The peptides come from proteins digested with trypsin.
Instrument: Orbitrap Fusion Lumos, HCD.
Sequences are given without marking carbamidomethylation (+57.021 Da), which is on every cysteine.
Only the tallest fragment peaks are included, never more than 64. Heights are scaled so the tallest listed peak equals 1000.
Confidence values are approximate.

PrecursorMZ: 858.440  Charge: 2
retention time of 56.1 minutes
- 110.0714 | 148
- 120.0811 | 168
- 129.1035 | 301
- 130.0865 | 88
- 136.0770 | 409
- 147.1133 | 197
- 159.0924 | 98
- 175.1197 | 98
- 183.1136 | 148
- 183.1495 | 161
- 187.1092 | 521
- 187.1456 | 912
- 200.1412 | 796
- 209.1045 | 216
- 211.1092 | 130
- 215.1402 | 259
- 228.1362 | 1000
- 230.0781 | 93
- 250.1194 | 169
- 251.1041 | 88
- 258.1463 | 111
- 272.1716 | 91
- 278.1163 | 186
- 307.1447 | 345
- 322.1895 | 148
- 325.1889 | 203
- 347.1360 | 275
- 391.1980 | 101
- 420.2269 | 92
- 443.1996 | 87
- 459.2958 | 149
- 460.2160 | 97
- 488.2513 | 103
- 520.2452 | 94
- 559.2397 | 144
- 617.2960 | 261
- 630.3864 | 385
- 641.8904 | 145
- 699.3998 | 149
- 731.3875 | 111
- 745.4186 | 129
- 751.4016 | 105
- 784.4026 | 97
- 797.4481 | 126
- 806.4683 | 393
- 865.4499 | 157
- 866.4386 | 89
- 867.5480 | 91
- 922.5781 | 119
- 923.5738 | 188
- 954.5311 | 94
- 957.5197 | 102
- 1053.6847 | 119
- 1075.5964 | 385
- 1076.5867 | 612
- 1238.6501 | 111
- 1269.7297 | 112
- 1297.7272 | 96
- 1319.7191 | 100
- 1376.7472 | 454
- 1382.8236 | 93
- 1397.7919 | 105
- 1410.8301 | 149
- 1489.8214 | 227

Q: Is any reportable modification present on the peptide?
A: No modifications to list.

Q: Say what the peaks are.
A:
147.11 → y1
459.30 → y4
751.40 → y6
865.45 → y7
1075.60 → y9
1238.65 → y10
228.14 → b2
391.20 → b3
129.10 → y1-H2O
130.09 → y1-NH3
258.15 → y2-NH3
211.11 → b2-NH3
460.22 → b4-H2O
200.14 → a2
325.19 → internal PIN
488.25 → internal YPIN
520.25 → internal INYE
617.30 → internal PINYE
136.08 → immonium Y

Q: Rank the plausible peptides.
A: INYSYPINYELAQK [99%]

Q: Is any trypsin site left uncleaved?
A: Count: 0.

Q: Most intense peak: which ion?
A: m/z 228.1362 is due to b2, that is, the first 2 residues (IN), charge 1+.

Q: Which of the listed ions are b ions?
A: b2 and b3.

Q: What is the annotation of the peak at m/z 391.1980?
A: The peak at m/z 391.1980 is assigned to b3, which represents the first 3 residues (INY), charge 1+.